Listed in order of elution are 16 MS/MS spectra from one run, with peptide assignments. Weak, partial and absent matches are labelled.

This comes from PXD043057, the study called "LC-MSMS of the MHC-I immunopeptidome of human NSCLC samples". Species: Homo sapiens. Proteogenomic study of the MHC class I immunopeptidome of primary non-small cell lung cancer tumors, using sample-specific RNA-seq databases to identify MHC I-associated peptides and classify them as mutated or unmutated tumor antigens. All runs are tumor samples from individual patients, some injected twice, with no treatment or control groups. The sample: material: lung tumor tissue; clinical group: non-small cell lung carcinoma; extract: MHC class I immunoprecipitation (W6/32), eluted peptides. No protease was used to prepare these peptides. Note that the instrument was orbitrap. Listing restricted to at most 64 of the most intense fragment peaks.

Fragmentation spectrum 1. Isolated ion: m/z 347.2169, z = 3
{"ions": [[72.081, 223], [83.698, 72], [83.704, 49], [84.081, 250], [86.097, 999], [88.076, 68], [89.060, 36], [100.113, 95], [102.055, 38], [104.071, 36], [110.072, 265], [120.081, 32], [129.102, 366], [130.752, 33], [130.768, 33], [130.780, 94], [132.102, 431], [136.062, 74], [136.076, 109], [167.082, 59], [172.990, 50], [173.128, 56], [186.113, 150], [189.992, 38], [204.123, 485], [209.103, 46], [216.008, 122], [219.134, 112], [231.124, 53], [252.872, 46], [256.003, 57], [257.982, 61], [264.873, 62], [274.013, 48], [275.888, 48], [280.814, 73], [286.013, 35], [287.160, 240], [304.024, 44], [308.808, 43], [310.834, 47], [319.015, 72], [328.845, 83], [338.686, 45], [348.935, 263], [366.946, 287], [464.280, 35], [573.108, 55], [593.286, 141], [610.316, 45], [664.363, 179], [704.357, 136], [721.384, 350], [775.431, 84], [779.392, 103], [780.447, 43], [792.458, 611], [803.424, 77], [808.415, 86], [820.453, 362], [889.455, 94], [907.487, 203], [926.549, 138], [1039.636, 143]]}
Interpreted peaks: no ion series assigned
Rank 1: no peptide assigned

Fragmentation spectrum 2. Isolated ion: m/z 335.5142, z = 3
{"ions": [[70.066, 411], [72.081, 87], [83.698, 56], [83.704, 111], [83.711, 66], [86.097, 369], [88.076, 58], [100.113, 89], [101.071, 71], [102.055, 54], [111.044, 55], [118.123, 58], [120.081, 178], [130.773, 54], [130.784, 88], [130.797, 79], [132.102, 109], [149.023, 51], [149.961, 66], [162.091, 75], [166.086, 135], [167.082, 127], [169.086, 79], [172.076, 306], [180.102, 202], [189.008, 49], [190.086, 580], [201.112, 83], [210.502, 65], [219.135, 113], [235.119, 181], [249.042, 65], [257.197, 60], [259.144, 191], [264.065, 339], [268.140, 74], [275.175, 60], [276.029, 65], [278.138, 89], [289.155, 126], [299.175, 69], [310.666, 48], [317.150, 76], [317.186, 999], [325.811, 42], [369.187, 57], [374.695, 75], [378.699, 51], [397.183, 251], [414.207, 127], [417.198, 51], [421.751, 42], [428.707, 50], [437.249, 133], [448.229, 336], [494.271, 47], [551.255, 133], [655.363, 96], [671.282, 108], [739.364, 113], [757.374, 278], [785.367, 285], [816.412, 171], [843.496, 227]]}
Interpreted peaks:
132.102	y1
437.249	y4
494.271	y5
414.207	b3
268.140	b2-NH3
397.183	b3-NH3
551.255	b5-NH3
785.367	b7-NH3
428.707	b8-NH3²⁺
101.071	a1
70.066	P immonium
86.097	L/I immonium
102.055	E immonium
Rank 1: QREPGPHAL, probability 0.95
Molecular formula: C43H69N15O13; Precursor mass error: +0.8 ppm; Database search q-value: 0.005; Order not fixed by the main ion series: Q1-E3, P6-A8

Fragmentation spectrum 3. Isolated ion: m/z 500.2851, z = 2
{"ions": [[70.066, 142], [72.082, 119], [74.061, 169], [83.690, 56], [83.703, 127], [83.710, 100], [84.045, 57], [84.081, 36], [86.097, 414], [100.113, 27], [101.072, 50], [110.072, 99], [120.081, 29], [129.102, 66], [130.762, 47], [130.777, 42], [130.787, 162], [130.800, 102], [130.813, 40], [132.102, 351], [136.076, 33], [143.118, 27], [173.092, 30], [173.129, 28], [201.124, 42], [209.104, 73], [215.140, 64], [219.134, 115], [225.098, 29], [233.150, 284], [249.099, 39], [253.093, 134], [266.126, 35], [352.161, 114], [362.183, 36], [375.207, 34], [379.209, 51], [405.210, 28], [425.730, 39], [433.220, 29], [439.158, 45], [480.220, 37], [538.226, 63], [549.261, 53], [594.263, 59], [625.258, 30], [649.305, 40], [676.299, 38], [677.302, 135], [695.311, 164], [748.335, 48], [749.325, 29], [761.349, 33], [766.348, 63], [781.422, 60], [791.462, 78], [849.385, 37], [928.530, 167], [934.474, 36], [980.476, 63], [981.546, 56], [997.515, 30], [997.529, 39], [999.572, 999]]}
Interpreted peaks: no ion series assigned
Rank 1: none found
Some peaks fit a peptide that may have been co-isolated: DHVQNTATL [z=2] - y1 132.102, y2 233.150, b2 253.093, b3 352.161, b4 480.220, b5 594.263, b6 695.311, b7 766.348

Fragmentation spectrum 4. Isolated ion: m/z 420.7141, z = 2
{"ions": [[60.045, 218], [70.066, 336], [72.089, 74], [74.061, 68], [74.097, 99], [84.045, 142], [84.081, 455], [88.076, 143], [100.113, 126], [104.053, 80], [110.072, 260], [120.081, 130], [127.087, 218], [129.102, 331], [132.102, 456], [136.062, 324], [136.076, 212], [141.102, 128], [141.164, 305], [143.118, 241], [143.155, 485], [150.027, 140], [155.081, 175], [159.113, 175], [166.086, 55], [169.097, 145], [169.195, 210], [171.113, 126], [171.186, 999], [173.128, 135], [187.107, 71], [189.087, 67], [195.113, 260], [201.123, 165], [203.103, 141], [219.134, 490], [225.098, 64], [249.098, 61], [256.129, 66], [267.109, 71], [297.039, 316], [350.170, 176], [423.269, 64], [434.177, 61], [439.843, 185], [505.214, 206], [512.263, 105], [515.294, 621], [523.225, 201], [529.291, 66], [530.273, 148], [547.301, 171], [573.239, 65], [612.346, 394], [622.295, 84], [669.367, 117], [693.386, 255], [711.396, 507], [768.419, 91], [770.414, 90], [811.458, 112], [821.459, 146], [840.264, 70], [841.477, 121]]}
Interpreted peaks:
132.102	y1
219.134	y2
267.109	b2
523.225	b5
622.295	b6
201.123	y2-H2O
249.098	b2-H2O
434.177	b4-H2O
505.214	b5-H2O
60.045	S immonium
84.045	E-H2O immonium
110.072	H immonium
Rank 1: EHGQAVSL, probability 0.80

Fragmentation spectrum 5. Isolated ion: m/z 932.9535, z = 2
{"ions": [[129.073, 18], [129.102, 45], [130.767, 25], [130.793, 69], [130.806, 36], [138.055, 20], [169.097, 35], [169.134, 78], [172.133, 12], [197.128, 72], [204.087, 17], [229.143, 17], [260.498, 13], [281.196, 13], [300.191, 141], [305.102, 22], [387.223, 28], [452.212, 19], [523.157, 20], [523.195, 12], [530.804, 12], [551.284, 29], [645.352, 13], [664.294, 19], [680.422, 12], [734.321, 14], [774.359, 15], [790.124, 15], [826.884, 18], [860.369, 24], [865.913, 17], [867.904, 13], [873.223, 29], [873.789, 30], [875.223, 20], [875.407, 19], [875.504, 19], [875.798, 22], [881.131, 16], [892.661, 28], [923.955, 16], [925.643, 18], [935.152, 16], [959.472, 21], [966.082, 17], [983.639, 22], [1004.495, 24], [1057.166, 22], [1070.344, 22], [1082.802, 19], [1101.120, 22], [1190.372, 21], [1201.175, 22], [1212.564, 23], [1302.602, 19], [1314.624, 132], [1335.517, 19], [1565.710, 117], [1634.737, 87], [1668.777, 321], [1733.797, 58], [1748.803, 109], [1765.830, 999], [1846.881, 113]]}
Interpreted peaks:
300.191	y3
387.223	y4
1314.624	y12
1668.777	y15
1765.830	y16
197.128	b2
551.284	b5
1565.710	b14
1733.797	b16
1748.803	y16-NH3
774.359	b14-H2O²⁺
169.134	a2
923.955	prec-H2O²⁺
169.097	int(PA)
452.212	int(PPQE)
664.294	int(PPQEPD)
Rank 1: VPPQEPDRTSQENSPAL, probability 0.90
Molecular formula: C78H125N23O30; Precursor mass error: -2.0 ppm; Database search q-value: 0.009; Order not fixed by the main ion series: P3-E5, P6-N13, P15-A16

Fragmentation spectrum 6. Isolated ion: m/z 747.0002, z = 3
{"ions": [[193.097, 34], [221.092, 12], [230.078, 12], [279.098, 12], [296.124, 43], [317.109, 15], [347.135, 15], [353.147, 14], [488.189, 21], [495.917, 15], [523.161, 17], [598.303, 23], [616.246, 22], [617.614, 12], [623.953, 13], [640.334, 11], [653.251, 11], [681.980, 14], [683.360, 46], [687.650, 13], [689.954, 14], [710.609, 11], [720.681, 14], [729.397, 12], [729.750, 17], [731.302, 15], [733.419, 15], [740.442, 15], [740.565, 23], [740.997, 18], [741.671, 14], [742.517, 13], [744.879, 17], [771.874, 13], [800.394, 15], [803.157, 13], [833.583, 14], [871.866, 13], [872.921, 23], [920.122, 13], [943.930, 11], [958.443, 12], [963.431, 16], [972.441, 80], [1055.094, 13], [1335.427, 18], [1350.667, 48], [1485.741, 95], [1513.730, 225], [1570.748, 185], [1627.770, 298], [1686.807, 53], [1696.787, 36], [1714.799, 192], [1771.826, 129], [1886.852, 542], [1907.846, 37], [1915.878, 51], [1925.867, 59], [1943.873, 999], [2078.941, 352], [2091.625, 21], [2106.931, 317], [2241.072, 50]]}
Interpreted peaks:
296.124	y2
353.147	y3
221.092	b2
1714.799	b15
1771.826	b16
1886.852	b17
943.930	b17²⁺
1943.873	b18
972.441	b18²⁺
2106.931	b19
1696.787	b15-H2O
1925.867	b18-H2O
963.431	b18-H2O²⁺
193.097	a2
1686.807	a15
1915.878	a18
2078.941	a19
740.997	prec-H2O³⁺
230.078	int(GGD)
279.098	int(YD)
Rank 1: YGAGRGSMYDRMRRGGDGYD-[-0.9840], probability 0.90
Molecular formula: C91H139N33O30S2; Precursor mass error: -0.9 ppm; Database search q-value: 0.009; Order not fixed by the main ion series: Y1-G2, A3-G15

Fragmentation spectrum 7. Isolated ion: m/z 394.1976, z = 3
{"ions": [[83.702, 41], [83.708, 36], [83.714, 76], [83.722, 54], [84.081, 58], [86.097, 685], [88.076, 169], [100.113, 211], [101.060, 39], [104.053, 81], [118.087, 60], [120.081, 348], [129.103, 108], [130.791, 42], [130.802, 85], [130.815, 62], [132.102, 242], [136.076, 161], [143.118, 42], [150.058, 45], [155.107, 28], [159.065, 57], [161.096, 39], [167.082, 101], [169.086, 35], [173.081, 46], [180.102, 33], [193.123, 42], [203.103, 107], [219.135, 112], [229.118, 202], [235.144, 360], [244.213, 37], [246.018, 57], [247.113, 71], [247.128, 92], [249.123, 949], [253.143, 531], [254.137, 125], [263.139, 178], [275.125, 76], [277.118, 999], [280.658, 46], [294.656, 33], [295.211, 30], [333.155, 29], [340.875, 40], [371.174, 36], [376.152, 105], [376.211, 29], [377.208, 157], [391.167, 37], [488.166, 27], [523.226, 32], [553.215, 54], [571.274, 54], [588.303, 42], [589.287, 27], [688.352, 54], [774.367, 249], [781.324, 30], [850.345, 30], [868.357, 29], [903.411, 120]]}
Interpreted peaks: no ion series assigned
Rank 1: no confident match

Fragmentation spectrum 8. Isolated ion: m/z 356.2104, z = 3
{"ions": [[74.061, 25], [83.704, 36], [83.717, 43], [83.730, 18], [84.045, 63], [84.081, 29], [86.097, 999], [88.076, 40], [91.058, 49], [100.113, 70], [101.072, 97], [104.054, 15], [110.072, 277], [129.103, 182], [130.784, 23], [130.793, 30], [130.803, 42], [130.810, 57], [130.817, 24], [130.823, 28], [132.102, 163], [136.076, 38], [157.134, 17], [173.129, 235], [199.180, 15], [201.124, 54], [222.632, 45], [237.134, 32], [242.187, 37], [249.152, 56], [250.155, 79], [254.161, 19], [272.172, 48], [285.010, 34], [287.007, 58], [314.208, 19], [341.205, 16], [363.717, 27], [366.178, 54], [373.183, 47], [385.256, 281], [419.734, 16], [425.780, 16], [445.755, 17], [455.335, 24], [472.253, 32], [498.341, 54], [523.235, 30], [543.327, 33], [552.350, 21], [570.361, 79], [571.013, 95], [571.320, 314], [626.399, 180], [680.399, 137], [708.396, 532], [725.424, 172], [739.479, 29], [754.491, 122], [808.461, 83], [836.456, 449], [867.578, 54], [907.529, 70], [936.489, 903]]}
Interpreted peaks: no ion series assigned
Rank 1: unidentified
Some peaks fit a peptide that may have been co-isolated: SLIKQIPRI [z=3] - y1 132.102, b2 201.124, b3 314.208, y3 385.256, y4 498.341, b5 570.361, y5 626.399, y6 754.491, y7 867.578

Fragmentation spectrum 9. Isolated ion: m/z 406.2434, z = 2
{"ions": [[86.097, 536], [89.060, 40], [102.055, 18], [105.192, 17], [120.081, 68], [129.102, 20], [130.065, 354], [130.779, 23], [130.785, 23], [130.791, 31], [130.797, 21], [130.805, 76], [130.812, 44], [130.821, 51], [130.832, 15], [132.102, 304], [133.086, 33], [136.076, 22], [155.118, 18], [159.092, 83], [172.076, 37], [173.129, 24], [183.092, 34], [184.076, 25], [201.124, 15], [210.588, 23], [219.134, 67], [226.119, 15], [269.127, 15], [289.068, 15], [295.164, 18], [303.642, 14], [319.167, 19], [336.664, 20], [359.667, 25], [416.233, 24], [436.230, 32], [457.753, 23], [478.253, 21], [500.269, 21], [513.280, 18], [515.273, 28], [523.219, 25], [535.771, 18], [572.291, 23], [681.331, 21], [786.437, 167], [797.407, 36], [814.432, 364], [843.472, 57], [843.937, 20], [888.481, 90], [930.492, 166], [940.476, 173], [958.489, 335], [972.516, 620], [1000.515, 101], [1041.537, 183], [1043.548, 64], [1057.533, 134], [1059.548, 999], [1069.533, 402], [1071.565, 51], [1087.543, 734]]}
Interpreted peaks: no ion series assigned
Rank 1: no confident match

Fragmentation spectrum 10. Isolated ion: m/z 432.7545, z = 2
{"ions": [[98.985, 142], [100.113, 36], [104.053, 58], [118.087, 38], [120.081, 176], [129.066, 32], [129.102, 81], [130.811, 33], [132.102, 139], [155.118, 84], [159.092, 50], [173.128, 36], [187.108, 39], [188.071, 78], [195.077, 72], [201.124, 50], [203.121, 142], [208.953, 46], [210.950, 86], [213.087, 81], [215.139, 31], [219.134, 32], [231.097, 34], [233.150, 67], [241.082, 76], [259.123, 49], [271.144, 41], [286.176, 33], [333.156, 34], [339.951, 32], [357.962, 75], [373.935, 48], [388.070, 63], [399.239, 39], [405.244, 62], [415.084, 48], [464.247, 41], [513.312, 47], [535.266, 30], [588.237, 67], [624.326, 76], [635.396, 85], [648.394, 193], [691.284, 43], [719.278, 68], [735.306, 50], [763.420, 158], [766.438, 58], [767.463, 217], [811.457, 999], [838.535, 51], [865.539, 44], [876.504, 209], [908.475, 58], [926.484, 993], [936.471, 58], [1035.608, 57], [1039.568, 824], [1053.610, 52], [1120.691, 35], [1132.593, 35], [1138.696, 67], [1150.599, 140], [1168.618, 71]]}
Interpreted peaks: no ion series assigned
Rank 1: no reliable match

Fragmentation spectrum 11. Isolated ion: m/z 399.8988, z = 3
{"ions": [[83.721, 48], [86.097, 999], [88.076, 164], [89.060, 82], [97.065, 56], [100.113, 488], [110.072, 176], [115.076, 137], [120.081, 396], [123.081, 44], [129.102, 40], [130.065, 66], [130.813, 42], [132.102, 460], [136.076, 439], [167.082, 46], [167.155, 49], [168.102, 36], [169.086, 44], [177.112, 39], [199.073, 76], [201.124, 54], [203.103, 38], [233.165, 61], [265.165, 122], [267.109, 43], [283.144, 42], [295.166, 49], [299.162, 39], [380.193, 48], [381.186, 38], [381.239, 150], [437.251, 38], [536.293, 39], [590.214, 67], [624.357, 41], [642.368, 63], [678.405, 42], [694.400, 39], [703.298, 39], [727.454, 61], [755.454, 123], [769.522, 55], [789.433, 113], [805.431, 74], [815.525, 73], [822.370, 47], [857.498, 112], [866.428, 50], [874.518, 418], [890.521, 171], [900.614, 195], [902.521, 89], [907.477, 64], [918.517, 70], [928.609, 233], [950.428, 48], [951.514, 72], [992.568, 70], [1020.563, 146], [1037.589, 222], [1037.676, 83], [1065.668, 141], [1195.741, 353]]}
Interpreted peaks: no ion series assigned
Rank 1: no reliable match

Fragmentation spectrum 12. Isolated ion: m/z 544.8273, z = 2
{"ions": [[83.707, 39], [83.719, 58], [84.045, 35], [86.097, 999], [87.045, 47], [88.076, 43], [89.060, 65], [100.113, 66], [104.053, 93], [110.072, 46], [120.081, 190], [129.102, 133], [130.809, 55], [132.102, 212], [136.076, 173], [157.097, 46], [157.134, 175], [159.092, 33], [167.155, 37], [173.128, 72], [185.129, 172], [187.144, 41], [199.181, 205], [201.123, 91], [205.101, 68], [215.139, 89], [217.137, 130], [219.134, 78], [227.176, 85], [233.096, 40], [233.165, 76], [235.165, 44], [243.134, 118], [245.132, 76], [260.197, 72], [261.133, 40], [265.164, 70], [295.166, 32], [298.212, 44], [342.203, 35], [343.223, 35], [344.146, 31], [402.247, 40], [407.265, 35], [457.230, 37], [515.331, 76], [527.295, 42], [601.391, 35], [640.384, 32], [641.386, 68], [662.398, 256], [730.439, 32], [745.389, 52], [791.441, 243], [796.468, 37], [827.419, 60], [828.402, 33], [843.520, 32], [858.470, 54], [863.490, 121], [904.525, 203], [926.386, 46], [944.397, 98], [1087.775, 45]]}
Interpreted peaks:
402.247	y3
515.331	y4
662.398	y5
791.441	y6
904.525	y7
185.129	b2
298.212	b3
157.134	a2
199.181	int(LL-CO)
215.139	int(LE-CO)
227.176	int(LL)
243.134	int(LE)
84.045	E-H2O immonium
86.097	L/I immonium
120.081	F immonium
Rank 1: ALLEFLQRV, probability 0.95
Molecular formula: C51H85N13O13; Precursor mass error: +1.0 ppm; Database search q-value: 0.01; Order not fixed by the main ion series: A1-L2, Q7-V9

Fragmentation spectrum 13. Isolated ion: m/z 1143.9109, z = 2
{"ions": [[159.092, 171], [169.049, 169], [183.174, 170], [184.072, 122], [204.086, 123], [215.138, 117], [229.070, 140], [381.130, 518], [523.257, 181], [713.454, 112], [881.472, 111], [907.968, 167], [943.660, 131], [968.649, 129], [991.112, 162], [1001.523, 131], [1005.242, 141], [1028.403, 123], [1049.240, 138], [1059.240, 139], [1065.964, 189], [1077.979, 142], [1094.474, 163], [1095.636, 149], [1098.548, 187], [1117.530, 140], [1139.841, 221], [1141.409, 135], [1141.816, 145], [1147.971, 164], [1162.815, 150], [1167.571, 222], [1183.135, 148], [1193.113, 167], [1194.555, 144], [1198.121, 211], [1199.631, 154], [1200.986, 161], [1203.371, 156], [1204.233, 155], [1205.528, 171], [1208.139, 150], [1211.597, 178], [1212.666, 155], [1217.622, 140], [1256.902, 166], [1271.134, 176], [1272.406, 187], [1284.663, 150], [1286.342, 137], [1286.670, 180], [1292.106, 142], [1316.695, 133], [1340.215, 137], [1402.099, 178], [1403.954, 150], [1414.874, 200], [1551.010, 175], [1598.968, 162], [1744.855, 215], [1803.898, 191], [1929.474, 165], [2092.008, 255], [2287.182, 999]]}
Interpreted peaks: no ion series assigned
Rank 1: unknown

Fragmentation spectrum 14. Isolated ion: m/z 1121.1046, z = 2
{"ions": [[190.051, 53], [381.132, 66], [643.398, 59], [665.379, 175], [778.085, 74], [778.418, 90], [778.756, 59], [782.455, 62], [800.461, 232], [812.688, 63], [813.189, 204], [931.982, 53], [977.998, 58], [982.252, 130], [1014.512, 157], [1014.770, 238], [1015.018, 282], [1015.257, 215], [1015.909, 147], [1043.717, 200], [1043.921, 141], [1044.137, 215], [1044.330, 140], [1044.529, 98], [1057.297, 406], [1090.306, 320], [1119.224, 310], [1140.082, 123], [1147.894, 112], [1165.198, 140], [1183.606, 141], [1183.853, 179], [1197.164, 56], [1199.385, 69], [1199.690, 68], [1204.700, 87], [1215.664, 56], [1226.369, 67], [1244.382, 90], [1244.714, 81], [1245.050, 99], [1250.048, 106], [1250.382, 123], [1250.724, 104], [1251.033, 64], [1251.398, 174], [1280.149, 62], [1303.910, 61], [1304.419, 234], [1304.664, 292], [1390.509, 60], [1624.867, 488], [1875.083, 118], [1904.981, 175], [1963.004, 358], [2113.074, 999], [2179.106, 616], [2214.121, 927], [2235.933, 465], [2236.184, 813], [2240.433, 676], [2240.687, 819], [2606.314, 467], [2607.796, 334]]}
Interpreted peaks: no ion series assigned
Rank 1: no reliable match

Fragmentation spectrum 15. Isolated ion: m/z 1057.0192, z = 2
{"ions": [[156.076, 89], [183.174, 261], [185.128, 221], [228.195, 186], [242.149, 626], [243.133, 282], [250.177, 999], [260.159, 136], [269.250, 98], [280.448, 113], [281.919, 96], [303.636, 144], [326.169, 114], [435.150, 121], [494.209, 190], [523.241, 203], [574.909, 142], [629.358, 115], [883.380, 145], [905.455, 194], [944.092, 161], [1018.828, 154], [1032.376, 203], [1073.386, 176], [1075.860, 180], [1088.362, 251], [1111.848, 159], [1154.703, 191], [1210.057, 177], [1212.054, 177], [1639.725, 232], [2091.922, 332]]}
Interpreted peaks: no ion series assigned
Rank 1: no peptide assigned

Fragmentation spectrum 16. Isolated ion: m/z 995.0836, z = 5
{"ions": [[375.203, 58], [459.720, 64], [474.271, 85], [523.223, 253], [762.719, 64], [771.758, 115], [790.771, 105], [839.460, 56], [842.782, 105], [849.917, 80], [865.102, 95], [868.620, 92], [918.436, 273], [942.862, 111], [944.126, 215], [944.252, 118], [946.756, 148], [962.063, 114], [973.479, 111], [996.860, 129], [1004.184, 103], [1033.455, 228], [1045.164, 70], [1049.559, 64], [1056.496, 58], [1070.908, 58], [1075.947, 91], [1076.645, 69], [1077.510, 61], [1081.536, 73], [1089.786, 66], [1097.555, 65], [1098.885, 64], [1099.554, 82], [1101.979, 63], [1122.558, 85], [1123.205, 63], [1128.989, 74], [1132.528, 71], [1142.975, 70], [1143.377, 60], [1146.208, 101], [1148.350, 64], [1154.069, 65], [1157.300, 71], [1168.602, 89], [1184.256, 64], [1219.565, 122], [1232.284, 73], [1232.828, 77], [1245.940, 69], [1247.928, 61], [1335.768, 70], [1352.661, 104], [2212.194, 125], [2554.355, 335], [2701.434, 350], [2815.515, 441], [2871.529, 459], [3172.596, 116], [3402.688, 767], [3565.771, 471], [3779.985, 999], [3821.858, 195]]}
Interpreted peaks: no ion series assigned
Rank 1: unidentified